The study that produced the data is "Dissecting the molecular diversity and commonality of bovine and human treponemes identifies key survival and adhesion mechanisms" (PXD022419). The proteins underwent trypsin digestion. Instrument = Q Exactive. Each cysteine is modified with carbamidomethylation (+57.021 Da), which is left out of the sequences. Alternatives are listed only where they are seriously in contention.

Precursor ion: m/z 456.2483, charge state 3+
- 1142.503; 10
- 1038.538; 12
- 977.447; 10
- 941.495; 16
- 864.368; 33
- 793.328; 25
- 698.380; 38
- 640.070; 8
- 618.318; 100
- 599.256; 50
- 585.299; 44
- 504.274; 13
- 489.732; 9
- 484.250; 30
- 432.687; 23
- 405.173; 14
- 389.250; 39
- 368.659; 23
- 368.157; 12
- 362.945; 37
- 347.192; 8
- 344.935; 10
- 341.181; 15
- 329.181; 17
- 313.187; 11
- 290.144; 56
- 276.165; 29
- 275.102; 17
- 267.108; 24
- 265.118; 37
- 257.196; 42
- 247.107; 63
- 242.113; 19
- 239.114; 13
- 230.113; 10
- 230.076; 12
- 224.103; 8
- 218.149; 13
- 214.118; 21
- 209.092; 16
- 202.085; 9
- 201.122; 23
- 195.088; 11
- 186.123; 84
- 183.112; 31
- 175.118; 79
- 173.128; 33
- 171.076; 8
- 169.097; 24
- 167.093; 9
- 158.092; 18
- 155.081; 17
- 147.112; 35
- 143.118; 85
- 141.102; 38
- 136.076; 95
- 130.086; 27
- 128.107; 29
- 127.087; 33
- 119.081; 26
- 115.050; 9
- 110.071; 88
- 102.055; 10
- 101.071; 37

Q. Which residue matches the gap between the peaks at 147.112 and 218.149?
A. Observed difference: 71.037. Matching residue: alanine (A). Residue mass: 71.037.

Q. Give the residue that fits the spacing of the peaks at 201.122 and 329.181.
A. The gap comes to 128.059. The residue that fits is glutamine (Q), residue mass 128.059.

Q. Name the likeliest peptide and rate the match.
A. VTQPGSVITHEAK [99%]

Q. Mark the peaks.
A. {"147.11": "y1 +K", "218.15": "y2 +A", "347.19": "y3 +E", "484.25": "y4 +H", "585.30": "y5 +T", "698.38": "y6 +I", "941.50": "y9 +GSV", "201.12": "b2 +VT", "329.18": "b3 +Q", "130.09": "y1-NH3", "341.18": "y6-NH3^2", "183.11": "b2-H2O", "173.13": "a2", "224.10": "internal PGS-H2O", "242.11": "internal PGS", "368.16": "internal THE", "101.07": "Imm-Q", "102.06": "Imm-E", "110.07": "Imm-H"}
Likely also present: NVGLDNSM(+15.99)IAGHGHDDR/4 at m/z 456.71, with y1 175.12, b2 214.12, y2 290.14, y3 405.17, y7 793.33, y8 864.37, y9 977.45